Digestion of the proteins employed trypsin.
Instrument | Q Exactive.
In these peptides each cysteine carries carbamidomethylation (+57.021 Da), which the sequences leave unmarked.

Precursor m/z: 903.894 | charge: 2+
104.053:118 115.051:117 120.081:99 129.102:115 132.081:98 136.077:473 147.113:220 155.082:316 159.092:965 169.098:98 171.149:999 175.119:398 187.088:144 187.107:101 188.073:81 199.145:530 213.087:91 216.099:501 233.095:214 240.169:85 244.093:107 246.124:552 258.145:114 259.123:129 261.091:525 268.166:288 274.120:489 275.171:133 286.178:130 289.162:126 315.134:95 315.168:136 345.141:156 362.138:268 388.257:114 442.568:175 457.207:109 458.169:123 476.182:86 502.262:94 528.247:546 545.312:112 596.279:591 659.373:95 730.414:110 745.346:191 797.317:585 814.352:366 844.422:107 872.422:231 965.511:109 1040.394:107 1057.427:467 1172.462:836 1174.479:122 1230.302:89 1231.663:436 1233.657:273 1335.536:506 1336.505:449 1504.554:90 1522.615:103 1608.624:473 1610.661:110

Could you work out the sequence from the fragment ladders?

Taking the precursor at m/z 903.894 with its charge of 2+, we get a neutral mass of 1805.773 Da.

y ions read from the C-terminal end; the starting point is water plus a proton (19.018):
y1 175.119: +156.101 = R
y2 289.162: +114.043 = N
y? 596.279: +307.117 = a gap that may be C(+57.02) + F (this step gives no order)
y? 814.352: +218.073 = a gap that may be A + M(+15.99), or M + S (this step gives no order)
y? 1057.427: +243.075 = a gap that may be D + Q, or E + N (this step gives no order)
y? 1172.462: +115.035 = D
y? 1335.536: +163.074 = Y
Last y -> MH+ (whole peptide): 471.24 = a stretch that the mass alone does not identify

The b ions, taken from the N-terminus, build up from a proton (1.007):
b2 199.145: +198.138 = a mass that would fit V + V
b3 286.178: +87.033 = S

The complement of y 1335.536 lies 186.07 from b 286.178: W

What the steps support is [198.138 Da]SWYD[243.075 Da][218.073 Da][307.117 Da]NR; they leave the rest open.

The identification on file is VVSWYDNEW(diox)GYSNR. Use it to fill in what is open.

Gap 198.138 -> VV (198.137)
Gap 243.075 -> NE (243.086)
Gap 218.073 -> W(diox) (218.069)
Gap 307.117 -> GYS (307.117)
Peptide mass: 1805.765 Da (calculated).

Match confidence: 0.90
Ions assigned: 175.119 -> y1 +R, 289.162 -> y2 +N, 596.279 -> y5 +GYS, 814.352 -> y6 +W(diox), 1057.427 -> y8 +NE, 1172.462 -> y9 +D, 1335.536 -> y10 +Y, 1608.624 -> y12 +SW, 199.145 -> b2 +VV, 286.178 -> b3 +S, 797.317 -> y6-NH3, 1040.394 -> y8-NH3, 1504.554 -> y11-NH3, 268.166 -> b3-H2O, 171.149 -> a2, 169.098 -> internal VS-H2O, 187.107 -> internal VS, 216.099 -> internal NE-CO, 244.093 -> internal NE, 246.124 -> internal SW-CO, 274.120 -> internal SW, 136.077 -> Imm-Y, 159.092 -> Imm-W